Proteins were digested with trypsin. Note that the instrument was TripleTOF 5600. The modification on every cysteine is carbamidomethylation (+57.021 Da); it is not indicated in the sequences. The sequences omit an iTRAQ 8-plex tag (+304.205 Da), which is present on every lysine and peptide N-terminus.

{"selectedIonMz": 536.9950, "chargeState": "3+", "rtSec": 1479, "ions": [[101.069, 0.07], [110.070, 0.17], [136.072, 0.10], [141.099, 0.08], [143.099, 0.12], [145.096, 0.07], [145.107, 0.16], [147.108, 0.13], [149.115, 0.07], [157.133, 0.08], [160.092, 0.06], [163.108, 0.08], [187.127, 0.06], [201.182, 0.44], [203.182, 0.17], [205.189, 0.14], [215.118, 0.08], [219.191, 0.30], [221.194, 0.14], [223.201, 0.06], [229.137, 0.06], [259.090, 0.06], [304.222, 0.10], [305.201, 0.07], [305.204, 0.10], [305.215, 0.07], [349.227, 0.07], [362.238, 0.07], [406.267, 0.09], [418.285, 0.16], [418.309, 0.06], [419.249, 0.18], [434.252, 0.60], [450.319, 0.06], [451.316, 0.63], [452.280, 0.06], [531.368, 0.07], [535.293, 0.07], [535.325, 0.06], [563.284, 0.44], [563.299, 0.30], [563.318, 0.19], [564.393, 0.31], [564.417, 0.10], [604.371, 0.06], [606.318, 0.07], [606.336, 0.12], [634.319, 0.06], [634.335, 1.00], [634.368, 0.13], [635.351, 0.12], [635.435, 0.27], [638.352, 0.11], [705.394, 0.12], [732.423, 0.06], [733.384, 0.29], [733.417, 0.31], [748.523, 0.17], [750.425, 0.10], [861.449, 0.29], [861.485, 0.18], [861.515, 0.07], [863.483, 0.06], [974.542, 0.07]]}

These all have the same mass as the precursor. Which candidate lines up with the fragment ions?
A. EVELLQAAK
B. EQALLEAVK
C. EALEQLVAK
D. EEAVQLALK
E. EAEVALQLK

Final answer: D, EEAVQLALK.

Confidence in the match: confident, 99%
Explained peaks: 101.069 imm. Q | 406.267 a1 | 434.252 b1 | 451.316 y1 | 535.293 a2 | 563.299 b2 | 564.393 y2 | 606.336 a3 | 634.335 b3 | 635.435 y3 | 733.417 b4 | 748.523 y4 | 861.449 b5 | 974.542 b6